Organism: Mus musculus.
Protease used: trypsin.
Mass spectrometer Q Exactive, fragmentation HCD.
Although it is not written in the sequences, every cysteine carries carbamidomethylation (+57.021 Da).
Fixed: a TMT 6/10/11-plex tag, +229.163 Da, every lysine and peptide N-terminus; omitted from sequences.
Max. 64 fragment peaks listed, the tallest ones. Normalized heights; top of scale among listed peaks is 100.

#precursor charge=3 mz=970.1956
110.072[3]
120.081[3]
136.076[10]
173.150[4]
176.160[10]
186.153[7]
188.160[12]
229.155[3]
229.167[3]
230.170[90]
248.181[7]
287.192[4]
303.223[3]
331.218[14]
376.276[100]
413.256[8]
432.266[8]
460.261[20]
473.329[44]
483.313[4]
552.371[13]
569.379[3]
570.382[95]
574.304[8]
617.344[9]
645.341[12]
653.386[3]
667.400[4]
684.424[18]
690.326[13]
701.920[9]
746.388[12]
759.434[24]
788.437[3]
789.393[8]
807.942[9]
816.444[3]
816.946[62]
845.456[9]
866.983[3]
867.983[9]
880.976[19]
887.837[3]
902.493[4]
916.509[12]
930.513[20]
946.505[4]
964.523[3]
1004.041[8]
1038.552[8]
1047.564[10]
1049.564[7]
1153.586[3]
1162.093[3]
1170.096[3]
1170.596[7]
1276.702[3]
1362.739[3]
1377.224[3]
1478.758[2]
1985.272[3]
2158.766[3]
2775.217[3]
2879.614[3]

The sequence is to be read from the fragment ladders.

The precursor ion (m/z 970.1956, charge 3+) has a neutral mass of 2907.565 Da.

y ladder (C-terminus first), start = water + proton (19.018):
y1 376.276: +357.258 = K(+229.16)
y2 473.329: +97.053 = P
y3 570.382: +97.053 = P
y4 684.424: +114.042 = N
y6 902.493: +218.069 = tentatively A + M(+15.99), or M + S, order unknown
y7 1049.564: +147.071 = F
y9 1276.702: +227.138 = tentatively A + R, or L/I + N, or Q + V, order unknown
What remains between the final y ion and the whole peptide (MH+)? 1631.87 = a gap, not read here

b series, N-terminal residue first, counted from a proton (1.007):
b1 331.218: +330.211 = T with the terminal +229.16
b2 460.261: +129.043 = E
b? 574.304: +114.043 = a mass that would fit N, or G + G
b? 645.341: +71.037 = A
b? 746.388: +101.047 = T
b? 845.456: +99.068 = V
b? 946.505: +101.049 = T

From b 946.505, y 1276.702 and the neutral mass: 686.37 = a gap, not read here

The steps fix TE(114.043 Da)ATVT(686.37 Da)(227.138 Da)F(218.069 Da)NPPK, where a mass stands for residues that they leave open.

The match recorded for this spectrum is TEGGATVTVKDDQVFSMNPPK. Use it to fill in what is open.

GG accounts for the 114.043 gap (calc. 114.043).
VK(tmt)DD accounts for the 686.37 gap (calc. 686.380).
QV accounts for the 227.138 gap (calc. 227.127).
SM accounts for the 218.069 gap (calc. 218.073).
Calculated mass 2907.562 Da; observed 2907.565 Da.

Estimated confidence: 99%
Explained peaks: Imm-F at 120.081, whole tag at 230.170, a1 at 303.223, b1 at 331.218, y1 at 376.276, a2 at 432.266, b2 at 460.261, y2 at 473.329, y3-H2O at 552.371, y3 at 570.382, b4 at 574.304, a5 at 617.344, b5 at 645.341, y4-NH3 at 667.400, y4 at 684.424, b10^2 at 701.920, b6 at 746.388, b11^2 at 759.434, b12-H2O^2 at 807.942, b12^2 at 816.946, b7 at 845.456, b13^2 at 880.976, y6 at 902.493, b14^2 at 930.513, b8 at 946.505, p-NH3^3 at 964.523, b15^2 at 1004.041, b16-H2O^2 at 1038.552, b16^2 at 1047.564, y7 at 1049.564, b18^2 at 1170.096, b18^2 iso1 at 1170.596, y9 at 1276.702